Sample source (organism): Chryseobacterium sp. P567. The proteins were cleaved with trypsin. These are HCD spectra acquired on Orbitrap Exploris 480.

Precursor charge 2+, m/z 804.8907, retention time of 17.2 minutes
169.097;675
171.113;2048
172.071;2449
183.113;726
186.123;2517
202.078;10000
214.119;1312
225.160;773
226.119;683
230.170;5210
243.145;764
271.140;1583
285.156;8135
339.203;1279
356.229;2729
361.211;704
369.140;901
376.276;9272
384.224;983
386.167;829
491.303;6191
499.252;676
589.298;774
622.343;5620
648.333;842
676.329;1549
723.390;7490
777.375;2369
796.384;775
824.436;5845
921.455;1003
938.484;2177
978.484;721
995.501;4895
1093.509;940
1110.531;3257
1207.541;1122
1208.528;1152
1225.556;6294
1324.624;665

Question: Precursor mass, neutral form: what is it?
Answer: A neutral mass of 1607.767 Da follows from (m/z − 1.00728) × 2.

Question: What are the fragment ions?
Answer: 376.28 y1 +K(+229.16), 491.30 y2 +D, 622.34 y3 +M, 723.39 y4 +T, 824.44 y5 +T, 938.48 y6 +N, 995.50 y7 +G, 1110.53 y8 +D, 1225.56 y9 +D, 1324.62 y10 +V, 171.11 b2 +IG, 285.16 b3 +N, 384.22 b4 +V, 499.25 b5 +D, 921.46 y6-17, 978.48 y7-17, 1093.51 y8-17, 1207.54 y9-18, 1208.53 y9-17, 356.23 a4, 796.38 precursor-17(2+), 172.07 int(GN), 186.12 int(NV-28), 214.12 int(NV), 271.14 int(GNV), 386.17 int(GNVD), 230.17 tag ion

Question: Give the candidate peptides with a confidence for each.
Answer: IGNVDDGNTTMDK(+229.16) 99%

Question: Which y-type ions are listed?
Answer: y1, y2, y3, y4, y5, y6, y7, y8, y9 and y10.

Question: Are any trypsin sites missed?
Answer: It has none.